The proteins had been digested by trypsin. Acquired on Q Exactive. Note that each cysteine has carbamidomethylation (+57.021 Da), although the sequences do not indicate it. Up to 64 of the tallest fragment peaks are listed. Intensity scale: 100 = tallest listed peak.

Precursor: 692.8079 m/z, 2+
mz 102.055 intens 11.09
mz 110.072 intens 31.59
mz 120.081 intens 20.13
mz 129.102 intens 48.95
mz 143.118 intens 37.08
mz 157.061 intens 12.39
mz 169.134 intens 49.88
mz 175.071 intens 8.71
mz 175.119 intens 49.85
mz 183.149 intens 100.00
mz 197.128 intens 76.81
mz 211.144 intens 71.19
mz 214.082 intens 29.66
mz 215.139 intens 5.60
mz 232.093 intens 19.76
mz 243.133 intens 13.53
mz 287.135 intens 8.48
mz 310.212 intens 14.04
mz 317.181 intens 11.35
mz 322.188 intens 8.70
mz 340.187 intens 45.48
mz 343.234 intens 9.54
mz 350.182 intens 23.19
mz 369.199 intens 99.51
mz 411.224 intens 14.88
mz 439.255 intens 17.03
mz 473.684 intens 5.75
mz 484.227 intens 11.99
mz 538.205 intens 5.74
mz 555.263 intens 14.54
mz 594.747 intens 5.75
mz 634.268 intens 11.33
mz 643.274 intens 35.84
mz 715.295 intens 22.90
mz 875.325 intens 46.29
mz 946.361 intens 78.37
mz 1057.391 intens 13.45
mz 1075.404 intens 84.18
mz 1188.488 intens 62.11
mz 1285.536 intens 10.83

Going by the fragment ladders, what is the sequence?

Precursor m/z 692.8079, charge 2+, neutral mass 1383.601 Da.

The y series is read from the C-terminus and starts from water plus a proton (19.018):
y1 175.119: +156.101 = R
y3 369.199: +194.080 = a gap that may be G + H (this step gives no order)
y4 484.227: +115.028 = D
y5 555.263: +71.036 = A
y6 715.295: +160.032 = C(+57.02)
y7 875.325: +160.030 = C(+57.02)
y8 946.361: +71.036 = A
y9 1075.404: +129.043 = E
y10 1188.488: +113.084 = L/I
y11 1285.536: +97.048 = P
From the last y ion to the whole peptide (MH+): 99.07 = V

b ions read from the N-terminal end; the starting point is a proton (1.007):
b2 197.128: +196.121 = a gap that may be P + V (this step gives no order)
b3 310.212: +113.084 = L/I
b4 439.255: +129.043 = E

Result: VPLEACCAD<gap 194.080>R, incomplete where a mass is shown. Mass does not tell L from I, so L stands for either.

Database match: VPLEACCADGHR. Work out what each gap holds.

GH weighs 194.080, for the gap of 194.080.
Total: 1383.602 Da calculated, 1383.601 Da from the precursor.

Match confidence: 0.99
What each peak is:
mz,ion
102.055,imm E
110.072,imm H
169.134,a_2
175.119,y_1
183.149,int(PL-CO)
197.128,b_2
211.144,int(PL)
215.139,int(LE-CO)
243.133,int(LE)
310.212,b_3
340.187,int(PLE)
369.199,y_3
411.224,int(PLEA)
439.255,b_4
473.684,y_8^2
484.227,y_4
538.205,y_9^2
555.263,y_5
594.747,y_10^2
634.268,y_11-H2O^2
643.274,y_11^2
715.295,y_6
875.325,y_7
946.361,y_8
1057.391,y_9-H2O
1075.404,y_9
1188.488,y_10
1285.536,y_11